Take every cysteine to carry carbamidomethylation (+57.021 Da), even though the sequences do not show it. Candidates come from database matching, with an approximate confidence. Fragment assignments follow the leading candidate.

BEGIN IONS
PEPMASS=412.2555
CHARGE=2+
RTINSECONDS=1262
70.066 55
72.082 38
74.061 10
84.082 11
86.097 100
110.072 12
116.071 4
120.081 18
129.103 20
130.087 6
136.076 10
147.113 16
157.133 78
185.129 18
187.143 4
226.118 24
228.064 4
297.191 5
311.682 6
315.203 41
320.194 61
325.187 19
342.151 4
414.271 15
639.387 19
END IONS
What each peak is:
147.113: y1 +K
315.203: y3 +PA
414.271: y4 +V
639.387: y6 +PQ
320.194: y6++
185.129: b2 +AL
129.103: y1-H2O
130.087: y1-NH3
297.191: y3-H2O
311.682: y6-NH3++
157.133: a2
226.118: internal-PQ
325.187: internal-PQV
70.066: immonium P
72.082: immonium V
84.082: immonium K-NH3
86.097: immonium L/I
Proposed peptides:
1) ALPQVPAK	98%
Mods: none
Calculated monoisotopic mass: 822.4963 Da
Intensity explained: 89%
Backbone bonds with an ion: 4 of 7
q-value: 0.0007
Neutral mass: 822.496 Da

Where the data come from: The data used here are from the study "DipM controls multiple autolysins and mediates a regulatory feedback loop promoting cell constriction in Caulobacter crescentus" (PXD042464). This sample is of Caulobacter vibrioides origin. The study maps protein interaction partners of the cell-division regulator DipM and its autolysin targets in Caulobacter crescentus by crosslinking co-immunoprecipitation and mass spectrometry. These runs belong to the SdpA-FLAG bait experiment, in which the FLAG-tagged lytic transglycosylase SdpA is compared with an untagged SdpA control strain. Recorded for this sample: strain: NA1000 derivative; material: cells; extract: anti-FLAG co-immunoprecipitation after formaldehyde crosslinking. The protease here was trypsin. Instrument used: Q Exactive Plus. Fragmentation used: HCD.